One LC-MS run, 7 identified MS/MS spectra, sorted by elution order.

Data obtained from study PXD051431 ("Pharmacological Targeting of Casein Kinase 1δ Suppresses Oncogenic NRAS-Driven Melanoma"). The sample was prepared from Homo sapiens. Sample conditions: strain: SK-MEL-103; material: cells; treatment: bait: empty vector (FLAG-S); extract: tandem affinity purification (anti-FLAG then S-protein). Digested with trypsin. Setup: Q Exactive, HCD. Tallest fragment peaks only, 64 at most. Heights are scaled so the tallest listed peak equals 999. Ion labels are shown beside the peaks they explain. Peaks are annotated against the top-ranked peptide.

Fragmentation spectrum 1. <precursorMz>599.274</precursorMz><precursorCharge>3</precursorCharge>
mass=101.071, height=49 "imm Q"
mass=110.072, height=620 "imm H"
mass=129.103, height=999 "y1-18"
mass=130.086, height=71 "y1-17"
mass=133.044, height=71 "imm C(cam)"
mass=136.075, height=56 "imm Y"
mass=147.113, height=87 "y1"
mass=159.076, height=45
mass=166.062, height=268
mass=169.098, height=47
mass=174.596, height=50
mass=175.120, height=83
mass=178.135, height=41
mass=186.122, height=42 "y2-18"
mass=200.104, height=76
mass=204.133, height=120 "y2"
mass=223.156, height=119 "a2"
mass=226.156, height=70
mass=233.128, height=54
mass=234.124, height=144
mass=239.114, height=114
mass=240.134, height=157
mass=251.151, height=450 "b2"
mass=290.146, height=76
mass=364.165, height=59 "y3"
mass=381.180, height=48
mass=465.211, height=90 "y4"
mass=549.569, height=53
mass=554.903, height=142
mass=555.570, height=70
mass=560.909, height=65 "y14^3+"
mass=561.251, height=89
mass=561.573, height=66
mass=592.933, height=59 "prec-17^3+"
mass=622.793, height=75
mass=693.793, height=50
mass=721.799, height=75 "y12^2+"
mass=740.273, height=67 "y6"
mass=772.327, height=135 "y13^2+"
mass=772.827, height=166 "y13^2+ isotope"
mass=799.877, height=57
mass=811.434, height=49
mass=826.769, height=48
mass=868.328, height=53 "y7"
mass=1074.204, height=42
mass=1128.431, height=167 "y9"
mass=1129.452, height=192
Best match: IHTGEKPYQC(cam)DTC(cam)GK picked at isotope +2
Chance of being right: 0.99
Molecular formula: C74H116N22O26S2
Protein: Zinc finger protein with KRAB and SCAN domains 4 (ZKSCAN4, Q969J2)
Precursor neutral mass: 1794.800 Da (M+2 peak)
Order taken from the database: G4-K6, P7-Y8, C10-D11

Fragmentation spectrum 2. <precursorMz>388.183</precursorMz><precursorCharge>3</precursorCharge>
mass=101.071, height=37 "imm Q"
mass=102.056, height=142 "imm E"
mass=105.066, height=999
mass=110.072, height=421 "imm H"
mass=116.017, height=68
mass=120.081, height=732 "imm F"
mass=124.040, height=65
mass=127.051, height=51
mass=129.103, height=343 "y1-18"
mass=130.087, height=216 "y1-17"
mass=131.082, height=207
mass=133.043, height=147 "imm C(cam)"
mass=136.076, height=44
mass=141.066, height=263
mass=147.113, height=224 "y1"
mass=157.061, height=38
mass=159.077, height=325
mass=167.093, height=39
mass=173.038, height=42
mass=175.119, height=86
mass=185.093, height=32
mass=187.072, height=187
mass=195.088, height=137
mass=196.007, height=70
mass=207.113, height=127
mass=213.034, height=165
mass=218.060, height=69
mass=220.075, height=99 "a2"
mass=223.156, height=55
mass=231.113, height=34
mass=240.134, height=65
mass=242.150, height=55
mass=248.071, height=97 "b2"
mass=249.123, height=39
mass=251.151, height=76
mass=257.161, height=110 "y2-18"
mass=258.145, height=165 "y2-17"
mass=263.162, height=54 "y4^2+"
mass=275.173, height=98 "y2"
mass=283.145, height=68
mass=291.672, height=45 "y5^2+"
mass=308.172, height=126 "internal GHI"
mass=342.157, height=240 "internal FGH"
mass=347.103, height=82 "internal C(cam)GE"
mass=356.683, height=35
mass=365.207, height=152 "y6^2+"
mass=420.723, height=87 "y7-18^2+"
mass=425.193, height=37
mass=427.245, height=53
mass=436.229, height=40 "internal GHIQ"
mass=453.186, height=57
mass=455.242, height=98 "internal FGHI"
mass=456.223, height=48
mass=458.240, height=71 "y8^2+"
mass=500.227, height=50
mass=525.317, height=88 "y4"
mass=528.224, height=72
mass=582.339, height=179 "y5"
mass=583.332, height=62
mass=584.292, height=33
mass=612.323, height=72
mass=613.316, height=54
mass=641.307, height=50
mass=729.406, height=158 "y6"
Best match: SC(cam)GEFGHIQK
Chance of being right: 0.99
Molecular formula: C49H75N15O16S
Protein: CCHC-type zinc finger nucleic acid binding protein (CNBP, P62633)
Precursor neutral mass: 1161.527 Da
Order taken from the database: S1-C2, G3-E4, H7-I8

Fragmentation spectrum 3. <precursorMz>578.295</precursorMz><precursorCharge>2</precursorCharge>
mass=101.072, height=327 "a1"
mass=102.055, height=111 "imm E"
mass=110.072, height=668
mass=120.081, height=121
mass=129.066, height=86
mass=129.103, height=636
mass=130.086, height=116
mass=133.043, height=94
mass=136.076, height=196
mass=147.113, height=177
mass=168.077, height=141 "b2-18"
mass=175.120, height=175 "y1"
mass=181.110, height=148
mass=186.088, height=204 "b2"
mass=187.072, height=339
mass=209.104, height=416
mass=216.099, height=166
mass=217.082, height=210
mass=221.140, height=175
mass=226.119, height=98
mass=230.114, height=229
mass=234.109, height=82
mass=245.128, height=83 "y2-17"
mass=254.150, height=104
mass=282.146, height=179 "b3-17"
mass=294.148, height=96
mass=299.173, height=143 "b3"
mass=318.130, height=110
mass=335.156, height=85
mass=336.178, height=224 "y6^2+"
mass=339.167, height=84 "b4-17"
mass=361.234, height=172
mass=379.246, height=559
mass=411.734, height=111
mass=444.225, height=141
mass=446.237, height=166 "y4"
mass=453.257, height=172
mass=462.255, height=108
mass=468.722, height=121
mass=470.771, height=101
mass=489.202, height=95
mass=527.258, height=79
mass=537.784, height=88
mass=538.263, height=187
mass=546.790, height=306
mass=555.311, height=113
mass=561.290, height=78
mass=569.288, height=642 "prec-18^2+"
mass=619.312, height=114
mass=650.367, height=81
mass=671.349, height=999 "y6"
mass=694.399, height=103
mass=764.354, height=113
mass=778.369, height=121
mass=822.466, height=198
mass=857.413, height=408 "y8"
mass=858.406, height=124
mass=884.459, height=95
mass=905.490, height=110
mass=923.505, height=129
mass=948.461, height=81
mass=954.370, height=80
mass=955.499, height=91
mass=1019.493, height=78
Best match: QGIGEPQSPSR
Chance of being right: 0.99
Molecular formula: C47H78N16O18
Protein: EF-hand domain-containing protein D2 (EFHD2, Q96C19)
Precursor neutral mass: 1154.575 Da
Order taken from the database: Q1-G2, G4-E5, P6-Q7, S8-S10

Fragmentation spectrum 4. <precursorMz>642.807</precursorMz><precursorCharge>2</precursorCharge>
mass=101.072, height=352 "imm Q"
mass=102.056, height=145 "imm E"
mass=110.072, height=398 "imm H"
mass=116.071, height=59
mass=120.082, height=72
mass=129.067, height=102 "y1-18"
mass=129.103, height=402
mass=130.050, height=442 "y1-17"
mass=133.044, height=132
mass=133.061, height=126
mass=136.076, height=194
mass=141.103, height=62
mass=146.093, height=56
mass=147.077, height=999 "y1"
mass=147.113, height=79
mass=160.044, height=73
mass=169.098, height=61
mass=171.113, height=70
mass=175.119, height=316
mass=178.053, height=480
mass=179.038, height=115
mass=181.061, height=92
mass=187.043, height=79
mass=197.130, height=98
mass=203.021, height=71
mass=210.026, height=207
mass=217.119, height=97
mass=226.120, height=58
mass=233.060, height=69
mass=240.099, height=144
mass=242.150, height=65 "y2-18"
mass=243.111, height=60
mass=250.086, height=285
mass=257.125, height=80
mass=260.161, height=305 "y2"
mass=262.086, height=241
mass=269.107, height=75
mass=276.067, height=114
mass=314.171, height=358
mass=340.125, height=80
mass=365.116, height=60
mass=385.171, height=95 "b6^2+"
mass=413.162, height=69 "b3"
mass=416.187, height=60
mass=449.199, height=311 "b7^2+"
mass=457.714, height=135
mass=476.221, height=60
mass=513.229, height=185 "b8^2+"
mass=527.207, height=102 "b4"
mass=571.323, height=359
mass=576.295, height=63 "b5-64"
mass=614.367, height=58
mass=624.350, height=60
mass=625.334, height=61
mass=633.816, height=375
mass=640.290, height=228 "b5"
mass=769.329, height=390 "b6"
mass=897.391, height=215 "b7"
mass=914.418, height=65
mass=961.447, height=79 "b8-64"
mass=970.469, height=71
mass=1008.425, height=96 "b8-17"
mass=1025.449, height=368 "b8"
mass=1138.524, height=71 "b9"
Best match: M(ox)QHNLEQQIQ
Chance of being right: 0.98
Molecular formula: C52H85N17O19S
Precursor neutral mass: 1283.599 Da
Order taken from the database: M1-H3

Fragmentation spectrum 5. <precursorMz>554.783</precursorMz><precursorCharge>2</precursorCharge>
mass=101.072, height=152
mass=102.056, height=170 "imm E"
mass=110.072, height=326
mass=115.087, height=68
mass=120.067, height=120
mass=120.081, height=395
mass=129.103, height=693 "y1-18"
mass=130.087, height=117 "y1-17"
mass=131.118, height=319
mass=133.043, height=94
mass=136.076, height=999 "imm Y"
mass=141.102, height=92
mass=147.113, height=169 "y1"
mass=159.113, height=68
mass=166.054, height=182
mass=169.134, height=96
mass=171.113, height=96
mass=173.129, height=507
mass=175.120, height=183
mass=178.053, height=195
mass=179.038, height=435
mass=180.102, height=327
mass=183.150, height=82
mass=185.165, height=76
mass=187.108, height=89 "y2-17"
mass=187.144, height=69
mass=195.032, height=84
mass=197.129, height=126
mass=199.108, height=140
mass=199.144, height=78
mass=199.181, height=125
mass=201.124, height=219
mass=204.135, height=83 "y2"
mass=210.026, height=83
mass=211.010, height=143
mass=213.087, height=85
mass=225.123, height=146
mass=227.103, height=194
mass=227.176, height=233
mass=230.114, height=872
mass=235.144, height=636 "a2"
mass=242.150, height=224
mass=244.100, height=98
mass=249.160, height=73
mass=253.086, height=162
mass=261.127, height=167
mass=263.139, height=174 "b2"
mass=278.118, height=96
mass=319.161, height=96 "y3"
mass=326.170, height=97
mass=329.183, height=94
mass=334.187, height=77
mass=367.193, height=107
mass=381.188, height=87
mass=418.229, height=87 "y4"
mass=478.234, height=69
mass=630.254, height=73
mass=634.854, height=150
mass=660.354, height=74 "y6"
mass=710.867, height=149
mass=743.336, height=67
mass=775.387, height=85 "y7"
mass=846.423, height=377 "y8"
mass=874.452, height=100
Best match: YVADIEVDGK
Chance of being right: 0.95
Molecular formula: C49H77N11O18
Precursor neutral mass: 1107.551 Da
Order taken from the database: Y1-V2, I5-E6

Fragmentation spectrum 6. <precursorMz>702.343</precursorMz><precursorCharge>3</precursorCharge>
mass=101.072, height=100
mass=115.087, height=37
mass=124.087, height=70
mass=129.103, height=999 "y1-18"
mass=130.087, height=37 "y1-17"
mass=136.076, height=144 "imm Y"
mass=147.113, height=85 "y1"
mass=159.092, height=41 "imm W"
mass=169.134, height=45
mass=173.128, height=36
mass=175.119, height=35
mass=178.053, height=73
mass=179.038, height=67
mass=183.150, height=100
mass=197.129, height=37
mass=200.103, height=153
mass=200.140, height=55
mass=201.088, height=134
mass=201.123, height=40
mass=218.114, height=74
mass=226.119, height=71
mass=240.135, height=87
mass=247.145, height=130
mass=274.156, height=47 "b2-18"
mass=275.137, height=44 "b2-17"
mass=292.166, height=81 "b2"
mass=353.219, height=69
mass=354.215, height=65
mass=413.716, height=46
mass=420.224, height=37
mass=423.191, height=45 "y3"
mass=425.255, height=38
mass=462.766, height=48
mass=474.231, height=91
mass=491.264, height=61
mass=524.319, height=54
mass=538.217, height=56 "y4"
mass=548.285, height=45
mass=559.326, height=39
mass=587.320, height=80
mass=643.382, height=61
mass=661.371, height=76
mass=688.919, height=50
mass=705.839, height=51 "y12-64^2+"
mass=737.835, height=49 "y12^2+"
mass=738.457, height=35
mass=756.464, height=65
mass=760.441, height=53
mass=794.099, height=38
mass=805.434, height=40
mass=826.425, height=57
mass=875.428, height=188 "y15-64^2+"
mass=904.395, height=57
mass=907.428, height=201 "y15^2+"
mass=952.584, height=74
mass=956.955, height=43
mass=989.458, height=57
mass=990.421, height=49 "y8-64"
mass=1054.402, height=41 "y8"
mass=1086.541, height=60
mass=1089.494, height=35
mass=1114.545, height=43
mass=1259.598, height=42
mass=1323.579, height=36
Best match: KYPIEHGIITNWDDM(ox)EK
Chance of being right: 0.90
Molecular formula: C94H141N23O30S
Precursor neutral mass: 2104.007 Da
Order taken from the database: K1-Y2, P3-E5, H6-I9, T10-D13, M15-E16

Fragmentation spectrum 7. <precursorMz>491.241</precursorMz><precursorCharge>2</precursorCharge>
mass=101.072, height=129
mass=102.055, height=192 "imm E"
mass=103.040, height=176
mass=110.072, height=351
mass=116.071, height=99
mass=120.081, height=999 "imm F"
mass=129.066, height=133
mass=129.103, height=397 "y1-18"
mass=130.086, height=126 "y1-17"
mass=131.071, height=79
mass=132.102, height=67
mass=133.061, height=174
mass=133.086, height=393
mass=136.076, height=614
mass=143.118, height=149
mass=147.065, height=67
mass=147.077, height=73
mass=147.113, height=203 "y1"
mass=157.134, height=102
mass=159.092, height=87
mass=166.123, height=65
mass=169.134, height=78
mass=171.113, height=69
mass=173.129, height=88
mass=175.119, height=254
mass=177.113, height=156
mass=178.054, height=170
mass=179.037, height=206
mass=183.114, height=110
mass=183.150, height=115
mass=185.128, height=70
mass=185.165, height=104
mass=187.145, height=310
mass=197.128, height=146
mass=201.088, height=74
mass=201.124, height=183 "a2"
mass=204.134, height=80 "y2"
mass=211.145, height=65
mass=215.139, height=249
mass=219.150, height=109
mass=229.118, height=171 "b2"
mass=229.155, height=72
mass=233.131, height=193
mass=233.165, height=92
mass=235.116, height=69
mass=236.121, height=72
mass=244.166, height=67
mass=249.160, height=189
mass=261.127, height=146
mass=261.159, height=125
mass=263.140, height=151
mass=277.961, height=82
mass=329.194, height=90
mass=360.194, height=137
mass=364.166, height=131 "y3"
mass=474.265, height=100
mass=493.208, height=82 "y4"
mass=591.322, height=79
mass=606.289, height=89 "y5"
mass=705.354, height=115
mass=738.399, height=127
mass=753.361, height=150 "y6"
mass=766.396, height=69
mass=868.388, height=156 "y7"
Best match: IDFLEC(cam)GK
Chance of being right: 0.98
Molecular formula: C43H68N10O14S
Protein: Probable ATP-dependent RNA helicase DDX5 (DDX5, P17844)
Precursor neutral mass: 980.467 Da
Order taken from the database: none